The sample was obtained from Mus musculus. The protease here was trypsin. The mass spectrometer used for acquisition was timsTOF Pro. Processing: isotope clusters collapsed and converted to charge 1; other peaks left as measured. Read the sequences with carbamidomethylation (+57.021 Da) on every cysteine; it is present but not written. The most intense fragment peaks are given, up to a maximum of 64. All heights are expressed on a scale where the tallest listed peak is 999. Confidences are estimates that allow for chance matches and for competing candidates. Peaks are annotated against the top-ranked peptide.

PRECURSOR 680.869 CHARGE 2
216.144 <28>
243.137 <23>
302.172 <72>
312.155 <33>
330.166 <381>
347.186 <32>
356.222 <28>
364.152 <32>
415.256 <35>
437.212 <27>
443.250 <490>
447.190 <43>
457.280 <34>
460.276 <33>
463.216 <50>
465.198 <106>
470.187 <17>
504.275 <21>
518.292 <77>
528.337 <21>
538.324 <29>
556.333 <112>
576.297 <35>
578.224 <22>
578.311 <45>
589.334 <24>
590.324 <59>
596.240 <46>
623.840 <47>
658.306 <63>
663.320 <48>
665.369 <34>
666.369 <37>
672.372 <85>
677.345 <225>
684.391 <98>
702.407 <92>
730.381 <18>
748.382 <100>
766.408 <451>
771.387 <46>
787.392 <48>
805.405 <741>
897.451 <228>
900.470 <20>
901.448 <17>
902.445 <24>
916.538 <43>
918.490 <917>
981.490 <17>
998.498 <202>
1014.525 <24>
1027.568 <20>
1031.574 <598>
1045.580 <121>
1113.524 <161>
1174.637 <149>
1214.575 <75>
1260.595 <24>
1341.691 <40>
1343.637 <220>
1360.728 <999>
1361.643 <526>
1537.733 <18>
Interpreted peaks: 302.172 = a2, 312.155 = b2-H2O, 330.166 = b2, 415.256 = a3, 443.250 = b3, 463.216 = y4, 528.337 = a4, 538.324 = b4-H2O, 556.333 = b4, 576.297 = y5, 677.345 = y6, 684.391 = b6, 748.382 = y7, 787.392 = y8-H2O, 805.405 = y8, 900.470 = y9-H2O, 918.490 = y9, 1031.574 = y10, 1360.728 = precursor
Match: DK(hib)ILGATIDNSK (highly likely, 90%)
Modifications: hydroxyisobutyrylation on K2; Monoisotopic mass: 1359.7246 Da; Share of listed intensity explained: 59%; Precursor neutral mass: 1359.723 Da